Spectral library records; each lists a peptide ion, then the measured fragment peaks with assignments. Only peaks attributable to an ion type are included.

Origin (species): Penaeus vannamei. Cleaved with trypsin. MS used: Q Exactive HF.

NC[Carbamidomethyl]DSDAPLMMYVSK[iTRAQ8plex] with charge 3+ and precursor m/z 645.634
-----
104.053 = 57 = imm. M
133.043 = 9 = imm. C(cam)
136.076 = 100 = imm. Y
275.079 = 6 = b2
342.183 = 6 = int(PLM)
451.315 = 79 = y1
538.349 = 76 = y2
592.167 = 5 = b5
637.418 = 31 = y3
663.204 = 17 = b6
800.485 = 14 = y4
856.318 = 5 = b8-NH3
873.335 = 16 = b8
931.522 = 6 = y5
1004.385 = 10 = b9
-----
Probability: 99%

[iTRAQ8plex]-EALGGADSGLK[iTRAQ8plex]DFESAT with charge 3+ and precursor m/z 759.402
-----
102.055 = 36 = y1-H2O
173.092 = 50 = y2-H2O
191.103 = 34 = y2
260.124 = 64 = y3-H2O
406.257 = 21 = a1
434.252 = 94 = b1
505.286 = 100 = b2
618.373 = 84 = b3
675.395 = 43 = b4
732.418 = 51 = b5
803.457 = 39 = b6
804.460 = 60 = b11²⁺
861.974 = 64 = b12²⁺
918.491 = 39 = b7
935.500 = 21 = b13²⁺
1034.551 = 24 = b15-H2O²⁺
1062.534 = 52 = b9
1175.633 = 19 = b10
1214.663 = 50 = y8
-----
Probability: 99%

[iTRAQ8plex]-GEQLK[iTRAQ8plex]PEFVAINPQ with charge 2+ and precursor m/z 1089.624
-----
101.071 = 4 = imm. Q
130.050 = 6 = y1-NH3
147.076 = 21 = y1
227.102 = 10 = y2-NH3
244.129 = 100 = y2
340.160 = 6 = y3-H2O
341.145 = 7 = y3-NH3
356.160 = 5 = int(PEF-H2O)
358.172 = 16 = y3
362.229 = 8 = b1
374.171 = 6 = int(PEF)
491.276 = 11 = b2
619.333 = 14 = b3
695.909 = 17 = b7²⁺
769.445 = 33 = b8²⁺
818.977 = 51 = b9²⁺
854.496 = 64 = b10²⁺
911.039 = 10 = b11²⁺
968.061 = 34 = b12²⁺
1164.719 = 28 = b5
1636.931 = 4 = b9
-----
Probability: 99%

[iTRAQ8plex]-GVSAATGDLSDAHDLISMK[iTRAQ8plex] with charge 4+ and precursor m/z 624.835
-----
110.071 = 48 = imm. H
362.232 = 26 = b1
451.314 = 100 = y1
461.294 = 25 = b2
530.324 = 28 = b3-H2O
548.333 = 27 = b3
582.360 = 15 = y2
669.387 = 35 = y3
690.407 = 29 = b5
782.477 = 15 = y4
801.384 = 18 = b14²⁺
853.449 = 12 = y13²⁺
-----
Probability: 99%

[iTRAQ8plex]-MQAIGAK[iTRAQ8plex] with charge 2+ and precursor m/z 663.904
-----
305.209 = 67 = whole tag
408.254 = 14 = a1
436.250 = 100 = b1
451.315 = 98 = y1
536.316 = 14 = a2
561.363 = 12 = y3-H2O
562.343 = 32 = y3-NH3
564.308 = 64 = b2
579.378 = 27 = y3
607.350 = 13 = a3
635.345 = 86 = b3
655.387 = 12 = parent-NH3²⁺
692.453 = 34 = y4
748.429 = 52 = b4
763.496 = 28 = y5
874.534 = 12 = y6-NH3
876.493 = 38 = b6
891.552 = 23 = y6
-----
Probability: 95%